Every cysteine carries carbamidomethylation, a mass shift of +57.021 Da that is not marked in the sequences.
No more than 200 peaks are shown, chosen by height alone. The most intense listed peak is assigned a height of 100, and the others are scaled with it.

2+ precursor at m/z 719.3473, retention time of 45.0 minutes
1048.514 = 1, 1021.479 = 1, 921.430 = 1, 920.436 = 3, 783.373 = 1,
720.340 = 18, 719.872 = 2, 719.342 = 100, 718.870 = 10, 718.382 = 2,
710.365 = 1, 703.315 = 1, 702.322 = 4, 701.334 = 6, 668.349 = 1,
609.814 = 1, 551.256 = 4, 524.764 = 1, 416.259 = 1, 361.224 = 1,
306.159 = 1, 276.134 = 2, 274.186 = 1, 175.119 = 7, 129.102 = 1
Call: FAGIEHDHDQLR [firm]
Mods: none
Theoretical neutral mass: 1436.6797 Da
Peak identities: 175.119 (y1) | 416.259 (y3) | 668.349 (y5) | 783.373 (y6) | 920.436 (y7) | 276.134 (b3) | 719.342 (precursor++)

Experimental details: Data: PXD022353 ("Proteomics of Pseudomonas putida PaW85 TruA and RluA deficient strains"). Species: Pseudomonas putida KT2440. Sample details: strain: PaW85 (KT2440 isogenic); material: whole cells; genotype: wild type; medium: M9 glucose + casamino acids; time: mid-log phase. Protease used: trypsin. The spectra were recorded on LTQ Orbitrap XL.